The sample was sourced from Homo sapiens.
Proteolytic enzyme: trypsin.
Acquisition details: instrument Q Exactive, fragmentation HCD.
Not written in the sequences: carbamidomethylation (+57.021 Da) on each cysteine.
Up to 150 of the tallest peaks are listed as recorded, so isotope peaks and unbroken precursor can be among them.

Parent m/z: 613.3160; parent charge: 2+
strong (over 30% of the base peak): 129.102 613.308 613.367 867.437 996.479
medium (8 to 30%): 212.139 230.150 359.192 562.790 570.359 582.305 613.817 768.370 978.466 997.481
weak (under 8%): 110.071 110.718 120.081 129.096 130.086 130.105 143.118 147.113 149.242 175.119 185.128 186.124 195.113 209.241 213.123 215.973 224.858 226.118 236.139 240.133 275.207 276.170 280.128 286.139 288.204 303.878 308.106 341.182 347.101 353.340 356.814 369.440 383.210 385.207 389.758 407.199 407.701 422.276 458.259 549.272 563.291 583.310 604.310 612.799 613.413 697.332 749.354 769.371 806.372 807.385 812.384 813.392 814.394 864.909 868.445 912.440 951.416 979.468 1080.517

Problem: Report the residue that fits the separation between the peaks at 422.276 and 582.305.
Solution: That is a gap of 160.029, so it matches cysteine (C) with carbamidomethylation (residue mass 160.031).

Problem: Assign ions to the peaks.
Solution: 147.113 (y1+); 275.207 (y2+); 422.276 (y3+); 582.305 (y4+); 697.332 (y5+); 768.370 (y6+); 867.437 (y7+); 996.479 (y8+); 562.790 (y9++); 230.150 (b2+); 359.192 (b3+); 458.259 (b4+); 951.416 (b8+); 129.102 (y1-H2O+); 130.086 (y1-NH3+); 978.466 (y8-H2O+); 212.139 (b2-H2O+); 213.123 (b2-NH3+); 341.182 (b3-H2O+); 604.310 (precursor-H2O++); 276.170 (FK internal); 286.139 (VAD internal); 308.106 (CF internal); 347.101 (ADC internal); 120.081 (Imm-F); 130.105 (y1-H2O+ isotope); 563.291 (y9++ isotope); 583.310 (y4+ isotope); 769.371 (y6+ isotope); 868.445 (y7+ isotope); 979.468 (y8-H2O+ isotope); 997.481 (y8+ isotope)

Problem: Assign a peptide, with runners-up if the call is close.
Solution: TKEVADCFKK
Chance of being right: 99%
Other contenders: none in contention

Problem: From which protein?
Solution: E3 SUMO-protein ligase RanBP2 (RANBP2, P49792), residues 3026 to 3035.

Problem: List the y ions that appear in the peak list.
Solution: y1, y2, y3, y4, y5, y6, y7, y8 and y9.